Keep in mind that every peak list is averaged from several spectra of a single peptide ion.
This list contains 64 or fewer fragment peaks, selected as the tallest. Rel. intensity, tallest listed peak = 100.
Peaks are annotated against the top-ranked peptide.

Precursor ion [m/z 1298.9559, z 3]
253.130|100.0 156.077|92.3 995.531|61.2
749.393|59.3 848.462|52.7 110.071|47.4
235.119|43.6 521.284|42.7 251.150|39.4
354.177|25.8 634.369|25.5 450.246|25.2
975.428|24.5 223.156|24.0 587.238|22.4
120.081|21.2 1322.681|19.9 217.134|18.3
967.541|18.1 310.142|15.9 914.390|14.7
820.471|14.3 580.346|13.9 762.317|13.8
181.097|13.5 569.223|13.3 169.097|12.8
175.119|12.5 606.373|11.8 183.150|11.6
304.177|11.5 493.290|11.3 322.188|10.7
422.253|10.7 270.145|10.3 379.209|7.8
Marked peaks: immonium H 110.071; immonium F 120.081; y1 156.077; int. PA 169.097; a2 223.156; y2-18 235.119; b2 251.150; y2 253.130; int. PAT 270.145; b3-18 304.177; b3 322.188; y3 354.177; b4 379.209; a5 422.253; b5 450.246; a6 493.290; b6 521.284; y5 580.346; int. PATN[Deamidated]SD 587.238; a7 606.373; b7 634.369; b8 749.393; int. PLC[Carbamidomethyl]EFD 762.317; a9 820.471; b9 848.462; a10 967.541; b10 995.531; b13 1322.681
Putative peptide: HLAGAAIDVFPTEPATN[Deamidated]SDPFTSPLC[Carbamidomethyl]EFDNVLLTPH
Certainty: 0.45
Runners-up: HLAGAAIDVFPTEPATNSDPFTSPLC[Carbamidomethyl]EFDN[Deamidated]VLLTPH 0.45
The site of the modification is ambiguous.
Source protein: D-3-phosphoglycerate dehydrogenase (serA, P0A9T0)
Residues: 257-292

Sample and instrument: The sample originates from Escherichia coli. Which fragmentation method? HCD.